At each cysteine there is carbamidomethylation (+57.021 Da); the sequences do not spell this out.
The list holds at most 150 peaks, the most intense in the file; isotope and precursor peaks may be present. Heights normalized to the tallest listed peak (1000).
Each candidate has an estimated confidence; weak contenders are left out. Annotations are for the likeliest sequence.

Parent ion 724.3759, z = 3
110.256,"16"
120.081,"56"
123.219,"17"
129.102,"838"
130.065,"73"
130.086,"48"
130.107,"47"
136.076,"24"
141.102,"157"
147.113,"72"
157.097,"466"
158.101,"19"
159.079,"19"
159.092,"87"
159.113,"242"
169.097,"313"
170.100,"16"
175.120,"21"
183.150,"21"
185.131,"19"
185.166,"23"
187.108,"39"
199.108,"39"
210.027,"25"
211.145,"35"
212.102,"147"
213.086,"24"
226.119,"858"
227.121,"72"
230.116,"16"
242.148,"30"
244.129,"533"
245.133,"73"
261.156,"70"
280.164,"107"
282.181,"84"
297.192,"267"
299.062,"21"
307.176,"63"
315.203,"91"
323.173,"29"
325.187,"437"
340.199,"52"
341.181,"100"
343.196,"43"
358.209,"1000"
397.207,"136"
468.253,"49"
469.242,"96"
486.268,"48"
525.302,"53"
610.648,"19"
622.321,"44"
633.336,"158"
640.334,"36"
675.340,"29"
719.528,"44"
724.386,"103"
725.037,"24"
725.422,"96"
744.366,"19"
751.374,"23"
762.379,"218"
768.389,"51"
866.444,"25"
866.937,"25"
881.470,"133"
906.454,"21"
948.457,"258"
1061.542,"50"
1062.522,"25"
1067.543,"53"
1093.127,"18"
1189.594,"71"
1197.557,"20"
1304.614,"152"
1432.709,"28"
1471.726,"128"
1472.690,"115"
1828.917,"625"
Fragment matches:
mz,ion
147.113,y1
261.156,y2
358.209,y3
486.268,y4
633.336,y5
762.379,y6
948.457,y7
1061.542,y8
1189.594,y9
866.444,y14^2
1828.917,y15
157.097,b2
244.129,b3
343.196,b4
130.086,y1-NH3
340.199,y3-H2O
341.181,y3-NH3
468.253,y4-H2O
469.242,y4-NH3
744.366,y6-H2O
906.454,y15-NH3^2
226.119,b3-H2O
325.187,b4-H2O
129.102,a2
315.203,a4
141.102,int(PA-CO)
159.113,int(VS-CO)
169.097,int(PA)
185.131,int(AL)
187.108,int(VS)
212.102,int(PN)
242.148,int(QL)
282.181,int(PAL)
397.207,int(PALD)
525.302,int(PALDK)
640.334,int(PALDKD)
120.081,immonium F
159.092,immonium W
130.107,a2 isotope
158.101,b2 isotope
170.100,int(PA) isotope
227.121,b3-H2O isotope
245.133,b3 isotope
Ranked matches:
#1 GVSVPALDKDQLWEFQPNK (confidence 99%)
Modifications: none | Precursor mass error: +0.0 ppm | Share of listed intensity explained: 80% | Bond coverage: 13 of 18 | Taxon: Brachypodium distachyon | Observed mass: 2170.106 Da | Order not shown by the fragments: G1-V2, A6-D10

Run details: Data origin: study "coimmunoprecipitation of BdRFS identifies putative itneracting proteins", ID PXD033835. Species: Brachypodium distachyon. Conditions of this sample: material: leaf; health: healthy; extract: co-immunoprecipitation eluate, in-gel trypsin digest. The protein sample was treated with trypsin for digestion. Spectrometer: Q Exactive HF. The peak lists were processed by MaxQuant, which moves fragments of known charge to their 1+ m/z.